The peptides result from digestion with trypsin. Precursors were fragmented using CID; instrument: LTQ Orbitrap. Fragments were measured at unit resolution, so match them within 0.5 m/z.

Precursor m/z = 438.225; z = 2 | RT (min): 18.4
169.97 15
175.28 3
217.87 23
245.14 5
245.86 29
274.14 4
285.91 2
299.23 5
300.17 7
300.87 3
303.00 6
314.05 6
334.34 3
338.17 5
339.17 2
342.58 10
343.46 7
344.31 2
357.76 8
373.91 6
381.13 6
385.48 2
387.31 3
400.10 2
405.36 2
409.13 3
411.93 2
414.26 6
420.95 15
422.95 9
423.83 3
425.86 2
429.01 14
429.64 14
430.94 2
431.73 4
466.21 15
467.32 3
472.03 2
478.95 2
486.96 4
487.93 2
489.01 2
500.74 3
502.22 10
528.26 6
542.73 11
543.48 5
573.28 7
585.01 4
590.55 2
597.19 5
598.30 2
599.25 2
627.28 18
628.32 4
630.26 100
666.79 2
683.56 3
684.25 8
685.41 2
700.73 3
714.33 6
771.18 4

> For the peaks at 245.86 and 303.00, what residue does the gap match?
The residue mass of glycine (G) is 57.02, which matches the gap of 57.14.

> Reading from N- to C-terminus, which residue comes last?
Arginine, i.e. R.

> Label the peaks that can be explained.
217.87,a2
245.86,b2
274.14,y2
303.00,b3
381.13,y7++
387.31,y3
429.01,prec-H2O++
472.03,b5-NH3
502.22,y4
573.28,y5
630.26,y6
684.25,b7-NH3
685.41,b7-NH3 iso1

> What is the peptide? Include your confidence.
NMGADIVR (prob. 99%)

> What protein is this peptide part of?
Isoleucine--tRNA ligase (ileS, A0A2T5IR36), residues 610 to 617.

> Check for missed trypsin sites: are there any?
No missed sites.